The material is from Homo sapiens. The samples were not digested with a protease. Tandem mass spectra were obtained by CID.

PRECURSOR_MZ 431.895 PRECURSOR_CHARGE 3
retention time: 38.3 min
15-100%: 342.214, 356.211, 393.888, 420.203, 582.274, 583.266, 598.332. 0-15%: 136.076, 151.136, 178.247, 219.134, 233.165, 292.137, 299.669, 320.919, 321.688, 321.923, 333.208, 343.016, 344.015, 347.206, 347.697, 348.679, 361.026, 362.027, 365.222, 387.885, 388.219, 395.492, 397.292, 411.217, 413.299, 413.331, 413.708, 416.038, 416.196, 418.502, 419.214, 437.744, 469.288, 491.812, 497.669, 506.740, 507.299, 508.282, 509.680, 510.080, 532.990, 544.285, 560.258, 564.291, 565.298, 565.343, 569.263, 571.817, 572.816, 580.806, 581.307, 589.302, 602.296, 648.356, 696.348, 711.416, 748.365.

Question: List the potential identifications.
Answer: ARLQEIYNRM
Estimated confidence: 0.99

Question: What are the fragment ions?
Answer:
  136.076 imm Y
  292.137 y4++
  299.669 b5++
  347.206 b6-H2O++
  347.697 b6-NH3++
  348.679 y5++
  356.211 b6++
  420.203 y3
  437.744 b7++
  469.288 b4
  572.816 b9++
  581.307 b5-NH3
  583.266 y4
  598.332 b5
  696.348 y5
  711.416 b6

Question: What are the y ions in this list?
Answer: y3, y4 and y5.

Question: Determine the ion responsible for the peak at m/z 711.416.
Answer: The peak at m/z 711.416 comes from b6, that is, the first 6 residues (ARLQEI), charge 1+.

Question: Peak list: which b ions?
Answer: b4, b5, b6, b7 and b9.